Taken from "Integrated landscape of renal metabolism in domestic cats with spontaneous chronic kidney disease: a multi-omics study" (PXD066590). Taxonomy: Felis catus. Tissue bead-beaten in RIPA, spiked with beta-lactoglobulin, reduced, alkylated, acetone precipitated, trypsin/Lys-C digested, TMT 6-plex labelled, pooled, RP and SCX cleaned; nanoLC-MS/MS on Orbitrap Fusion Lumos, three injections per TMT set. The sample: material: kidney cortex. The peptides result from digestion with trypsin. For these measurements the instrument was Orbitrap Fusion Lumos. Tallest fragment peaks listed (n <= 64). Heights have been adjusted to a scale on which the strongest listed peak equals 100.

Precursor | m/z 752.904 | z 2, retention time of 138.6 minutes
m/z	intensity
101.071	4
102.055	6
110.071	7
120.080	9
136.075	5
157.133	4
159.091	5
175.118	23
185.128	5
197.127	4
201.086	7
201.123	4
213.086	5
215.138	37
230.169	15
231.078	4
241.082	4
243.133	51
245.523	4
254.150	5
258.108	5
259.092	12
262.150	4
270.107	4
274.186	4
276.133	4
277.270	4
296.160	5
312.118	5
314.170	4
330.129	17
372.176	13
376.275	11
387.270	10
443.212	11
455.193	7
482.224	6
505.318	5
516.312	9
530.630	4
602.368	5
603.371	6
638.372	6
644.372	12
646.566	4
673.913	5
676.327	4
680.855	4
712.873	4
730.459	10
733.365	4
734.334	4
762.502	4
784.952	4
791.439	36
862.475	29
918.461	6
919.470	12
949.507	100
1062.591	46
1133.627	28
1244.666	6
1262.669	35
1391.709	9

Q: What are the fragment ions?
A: 101.07: immonium Q; 102.06: immonium E; 120.08: immonium F; 157.13: internal AL-28; 175.12: y1; 185.13: internal AL; 201.09: internal EA; 201.12: internal LS; 215.14: a2; 241.08: internal EE-18; 243.13: b2; 258.11: internal QE; 259.09: internal EE; 274.19: y2; 276.13: internal FQ; 296.16: internal EAL-18; 312.12: internal EEA-18; 314.17: internal EAL; 330.13: internal EEA; 372.18: b3; 387.27: y3; 443.21: b4; 516.31: y4; 644.37: y5; 791.44: y6; 862.48: y7; 949.51: y8; 1062.59: y9; 1133.63: y10; 1244.67: y11-18; 1262.67: y11; 1391.71: y12

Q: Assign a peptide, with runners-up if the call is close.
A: IEEALSAFQELVR
P(correct): 0.99

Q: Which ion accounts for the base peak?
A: m/z 949.507: y8, the last 8 residues (SAFQELVR), charge 1+.

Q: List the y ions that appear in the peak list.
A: y1, y2, y3, y4, y5, y6, y7, y8, y9, y10, y11 and y12.

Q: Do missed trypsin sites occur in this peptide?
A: No site was missed.

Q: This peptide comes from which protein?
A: Aspartate beta-hydroxylase (ASPH, A0ABI7WJA8), residues 377 to 389.